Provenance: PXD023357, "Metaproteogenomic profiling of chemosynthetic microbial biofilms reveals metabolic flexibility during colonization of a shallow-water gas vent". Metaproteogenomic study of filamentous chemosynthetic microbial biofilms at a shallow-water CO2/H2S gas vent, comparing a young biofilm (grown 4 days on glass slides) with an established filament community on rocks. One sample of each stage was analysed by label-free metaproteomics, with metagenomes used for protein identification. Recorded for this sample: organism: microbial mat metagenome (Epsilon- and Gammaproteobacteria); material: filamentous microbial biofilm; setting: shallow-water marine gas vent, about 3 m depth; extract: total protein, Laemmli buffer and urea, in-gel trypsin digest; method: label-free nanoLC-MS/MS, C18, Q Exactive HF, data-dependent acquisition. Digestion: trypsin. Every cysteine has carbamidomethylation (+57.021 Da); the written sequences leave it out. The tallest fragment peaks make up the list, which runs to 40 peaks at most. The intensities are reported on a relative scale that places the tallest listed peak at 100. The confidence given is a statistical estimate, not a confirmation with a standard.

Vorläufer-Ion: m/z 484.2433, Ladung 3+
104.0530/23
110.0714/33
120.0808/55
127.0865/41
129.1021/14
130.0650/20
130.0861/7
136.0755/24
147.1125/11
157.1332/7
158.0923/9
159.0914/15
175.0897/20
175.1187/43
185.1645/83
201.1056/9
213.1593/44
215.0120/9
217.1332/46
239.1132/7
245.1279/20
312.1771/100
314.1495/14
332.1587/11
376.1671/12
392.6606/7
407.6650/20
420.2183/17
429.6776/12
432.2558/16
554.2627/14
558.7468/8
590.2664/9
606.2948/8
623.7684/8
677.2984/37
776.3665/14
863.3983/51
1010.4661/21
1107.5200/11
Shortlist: {"LVMPFSVSYDHR": 0.99}
Modified residues: none
Share of listed intensity explained: 73%
Order not shown by the fragments: L1-V2, Y9-D10
Annotated peaks: 312.1771: y_2, 185.1645: a_2, 120.0808: immonium F, 863.3983: y_7, 217.1332: internal PF-28, 213.1593: b_2, 175.1187: y_1, 677.2984: y_5, 110.0714: immonium H, 136.0755: immonium Y, 104.0530: immonium M, 1010.4661: y_8, 245.1279: internal PF, 314.1495: internal PFS-18, 776.3665: y_6, 554.2627: y_9(2+), 376.1671: internal MPF, 332.1587: internal PFS, 1107.5200: y_9, 590.2664: y_4, 158.0923: y_1-17